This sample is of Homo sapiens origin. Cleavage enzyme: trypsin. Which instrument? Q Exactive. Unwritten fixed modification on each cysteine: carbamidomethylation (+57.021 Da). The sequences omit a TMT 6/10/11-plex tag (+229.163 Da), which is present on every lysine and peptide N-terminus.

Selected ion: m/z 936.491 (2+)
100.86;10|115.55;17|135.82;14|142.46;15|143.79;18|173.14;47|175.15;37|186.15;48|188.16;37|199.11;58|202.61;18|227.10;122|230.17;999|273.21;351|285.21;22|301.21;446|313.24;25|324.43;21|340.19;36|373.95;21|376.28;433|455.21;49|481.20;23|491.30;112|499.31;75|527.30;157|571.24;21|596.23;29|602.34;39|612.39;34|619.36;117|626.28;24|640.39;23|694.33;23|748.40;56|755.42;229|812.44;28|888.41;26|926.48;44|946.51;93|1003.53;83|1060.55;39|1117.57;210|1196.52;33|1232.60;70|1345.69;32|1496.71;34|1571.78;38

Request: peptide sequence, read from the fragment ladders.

The precursor ion (m/z 936.491, charge 2+) has a neutral mass of 1870.967 Da.

We read the y series from the C-terminus, starting from water plus a proton (19.018):
y1 376.28: +357.26 = K(+229.16)
y2 491.30: +115.02 = D
y3 619.36: +128.06 = Q
y4 748.40: +129.04 = E
y6 946.51: +198.11 = perhaps P + T (order unknown)
y7 1003.53: +57.02 = G
y8 1060.55: +57.02 = G
y9 1117.57: +57.02 = G
y10 1232.60: +115.03 = D
y11 1345.69: +113.09 = L/I
y13 1571.78: +226.09 = perhaps E + P (order unknown)
From the last y ion to the intact peptide (MH+): 300.19 = A with the terminal +229.16

b-ion ladder, read starting at the N-terminus, from a single proton (1.007):
b1 301.21: +300.20 = A with the terminal +229.16
b3 527.30: +226.09 = perhaps E + P (order unknown)
b4 640.39: +113.09 = L/I
b5 755.42: +115.03 = D
b6 812.44: +57.02 = G
b? 926.48: +114.04 = tentatively N, or G + G
b? 1496.71: +570.23 = an unassigned stretch
Gap between the last b ion and the whole peptide (MH+, less water): 357.25 = K(+229.16)

What the steps support is A[gap 226.09]LDGGG[gap 198.11]EQDK; they leave the rest open. L = Leu or Ile.

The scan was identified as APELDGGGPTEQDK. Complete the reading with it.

226.09 Da is PE, whose residues add up to 226.095.
198.11 Da is PT, whose residues add up to 198.100.
Calculated mass 1870.968 Da; observed 1870.967 Da.

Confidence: 99%
Assignments: 230.17 [tag ion], 301.21 [b1], 376.28 [y1], 273.21 [a1], 755.42 [b5], 1117.57 [y9], 527.30 [b3], 227.10 [internal-PE], 619.36 [y3], 491.30 [y2], 946.51 [y6], 1003.53 [y7], 499.31 [a3], 1232.60 [y10], 199.11 [internal-PT], 748.40 [y4], 455.21 [internal-PELD], 926.48 [b8], 602.34 [y3-17], 1060.55 [y8], 1571.78 [y13], 340.19 [internal-PEL], 1496.71 [b13], 612.39 [a4], 1345.69 [y11], 812.44 [b6], 640.39 [b4], 571.24 [internal-PTEQD]